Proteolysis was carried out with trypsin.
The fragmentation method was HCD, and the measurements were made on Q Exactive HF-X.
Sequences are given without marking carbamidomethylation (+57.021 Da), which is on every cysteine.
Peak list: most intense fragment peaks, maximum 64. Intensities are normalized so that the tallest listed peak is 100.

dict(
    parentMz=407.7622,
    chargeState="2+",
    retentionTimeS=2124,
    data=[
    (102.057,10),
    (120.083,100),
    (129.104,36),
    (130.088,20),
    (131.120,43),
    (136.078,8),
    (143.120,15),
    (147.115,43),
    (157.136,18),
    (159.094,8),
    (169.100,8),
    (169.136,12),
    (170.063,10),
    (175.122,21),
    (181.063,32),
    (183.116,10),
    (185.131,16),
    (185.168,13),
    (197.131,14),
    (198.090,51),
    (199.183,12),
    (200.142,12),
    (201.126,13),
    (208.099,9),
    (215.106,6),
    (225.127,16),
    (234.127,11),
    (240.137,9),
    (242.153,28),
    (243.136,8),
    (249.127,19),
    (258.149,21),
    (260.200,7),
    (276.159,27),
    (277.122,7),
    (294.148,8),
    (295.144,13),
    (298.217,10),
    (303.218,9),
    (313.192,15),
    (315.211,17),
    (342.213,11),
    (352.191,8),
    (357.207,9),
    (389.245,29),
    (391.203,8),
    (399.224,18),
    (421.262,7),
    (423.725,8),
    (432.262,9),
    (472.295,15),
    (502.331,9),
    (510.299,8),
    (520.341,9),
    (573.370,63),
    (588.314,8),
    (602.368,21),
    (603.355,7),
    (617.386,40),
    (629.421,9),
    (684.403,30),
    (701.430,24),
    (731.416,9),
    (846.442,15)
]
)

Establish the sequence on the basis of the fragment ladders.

The precursor at m/z 407.7622 with charge 2+ has a neutral mass of 813.510 Da.

y ions in order from the C-terminus, measured from water plus a proton (19.018):
y1 147.115: +128.097 = K
y2 276.159: +129.044 = E
y3 389.245: +113.086 = L/I
y4 502.331: +113.086 = L/I
y5 573.370: +71.039 = A
y6 701.430: +128.060 = Q
Gap from the last y ion to MH+: 113.09 = L/I

The b series goes from the N-terminus, and its starting value is a proton (1.007):
b2 242.153: +241.146 = a gap (could be L/I + Q, in either order)
b3 313.192: +71.039 = A

The peptide that matches is LQAIIEK, with a calculated mass of 813.496 Da. The masses do not tell L from I, so that choice is not read from the ladders.

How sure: almost certain, 99%
Assigned peaks:
102.06 immonium E
129.10 y1-H2O
130.09 y1-NH3
147.12 y1
225.13 b2-NH3
242.15 b2
258.15 y2-H2O
276.16 y2
298.22 int(AII)
313.19 b3
342.21 y6-H2O++
389.25 y3
502.33 y4
573.37 y5
684.40 y6-NH3
701.43 y6